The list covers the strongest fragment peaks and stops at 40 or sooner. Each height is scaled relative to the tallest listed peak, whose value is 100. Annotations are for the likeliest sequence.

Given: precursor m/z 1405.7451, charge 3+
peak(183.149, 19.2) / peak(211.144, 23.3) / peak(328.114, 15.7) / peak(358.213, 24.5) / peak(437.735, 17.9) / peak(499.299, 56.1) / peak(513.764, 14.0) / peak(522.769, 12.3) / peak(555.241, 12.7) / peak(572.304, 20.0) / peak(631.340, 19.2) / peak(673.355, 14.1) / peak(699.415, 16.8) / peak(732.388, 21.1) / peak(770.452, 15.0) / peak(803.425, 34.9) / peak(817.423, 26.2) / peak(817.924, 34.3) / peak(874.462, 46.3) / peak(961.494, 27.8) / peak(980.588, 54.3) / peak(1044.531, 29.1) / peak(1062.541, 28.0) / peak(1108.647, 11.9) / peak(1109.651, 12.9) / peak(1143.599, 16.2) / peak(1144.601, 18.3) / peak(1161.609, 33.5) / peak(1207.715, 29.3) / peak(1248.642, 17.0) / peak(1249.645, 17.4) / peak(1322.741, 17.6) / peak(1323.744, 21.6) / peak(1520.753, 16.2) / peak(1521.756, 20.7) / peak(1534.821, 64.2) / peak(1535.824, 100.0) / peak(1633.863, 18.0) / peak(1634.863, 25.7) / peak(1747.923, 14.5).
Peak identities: 499.299 is y5 | 699.415 is y7 +SL | 770.452 is y8 +A | 980.588 is y10 +PI | 1108.647 is y11 +Q | 1207.715 is y12 +V | 1322.741 is y13 +D | 1534.821 is y15 +PD | 631.340 is b3 +[+229.1629]-SWQ | 732.388 is b4 +T | 803.425 is b5 +A | 874.462 is b6 +A | 961.494 is b7 +S | 1062.541 is b8 +T | 1161.609 is b9 +V | 1248.642 is b10 +S | 1520.753 is b13 +ASN | 1044.531 is b8-H2O | 1143.599 is b9-H2O | 183.149 is PI-CO internal | 211.144 is PI internal | 328.114 is PDD internal | 358.213 is PIF internal | 555.241 is PDDVQ internal | 673.355 is PIFVTD internal | 1109.651 is y11 isotope | 1144.601 is b9-H2O isotope | 1249.645 is b10 isotope | 1323.744 is y13 isotope | 1521.756 is b13 isotope | 1535.824 is y15 isotope
Best candidate: [+229.1629]-SWQTAASTVSASNLIYPIFVTDVPDDVQPIASLPGVAR, 90%
Calculated mass: 4214.2102 Da
Error: +0.8 ppm
Explained intensity: 82%
Bonds covered: 17 of 37
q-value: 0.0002
Protein: Delta-aminolevulinic acid dehydratase (Alad, P10518)
Organism: Mus musculus
Precursor neutral mass: 4214.213 Da

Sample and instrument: The origin of the sample is Mus musculus. The sample: run type: fraction series; material: liver; genotype: Hlcs floxed; time: 24 h fasted; tmt mix: eGFP-injected control and iCre-injected Hlcs liver knockout; fraction: 11. The digestion used trypsin. The mass spectrometer used was Orbitrap Fusion Lumos, with HCD as the fragmentation method.